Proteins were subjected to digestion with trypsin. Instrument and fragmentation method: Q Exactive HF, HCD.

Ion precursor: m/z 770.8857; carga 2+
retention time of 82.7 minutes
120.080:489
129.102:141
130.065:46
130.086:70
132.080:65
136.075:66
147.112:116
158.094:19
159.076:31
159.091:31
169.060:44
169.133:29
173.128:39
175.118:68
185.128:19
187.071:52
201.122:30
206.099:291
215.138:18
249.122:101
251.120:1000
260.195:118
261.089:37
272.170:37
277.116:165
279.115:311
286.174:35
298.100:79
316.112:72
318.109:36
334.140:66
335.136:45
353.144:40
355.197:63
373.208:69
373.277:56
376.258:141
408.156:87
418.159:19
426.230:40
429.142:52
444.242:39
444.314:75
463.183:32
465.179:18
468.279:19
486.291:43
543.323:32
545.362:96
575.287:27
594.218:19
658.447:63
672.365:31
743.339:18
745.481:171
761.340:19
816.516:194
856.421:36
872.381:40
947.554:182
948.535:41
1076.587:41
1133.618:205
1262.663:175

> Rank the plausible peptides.
MFEGEMASLTAILK (0.99)

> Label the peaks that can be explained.
147.112 y1, 260.195 y2, 373.277 y3, 444.314 y4, 545.362 y5, 658.447 y6, 745.481 y7, 816.516 y8, 947.554 y9, 1076.587 y10, 1133.618 y11, 1262.663 y12, 279.115 b2, 408.156 b3, 465.179 b4, 594.218 b5, 129.102 y1-H2O, 130.086 y1-NH3, 251.120 a2, 159.076 int. AS, 169.060 int. EG-H2O, 173.128 int. SL-CO, 185.128 int. AI, 187.071 int. EG, 201.122 int. SL, 215.138 int. LT, 249.122 int. FE-CO, 261.089 int. EM, 277.116 int. FE, 286.174 int. LTA, 298.100 int. EGE-H2O, 316.112 int. EGE, 318.109 int. GEM, 334.140 int. FEG, 373.208 int. ASLT, 463.183 int. FEGE, 120.080 imm F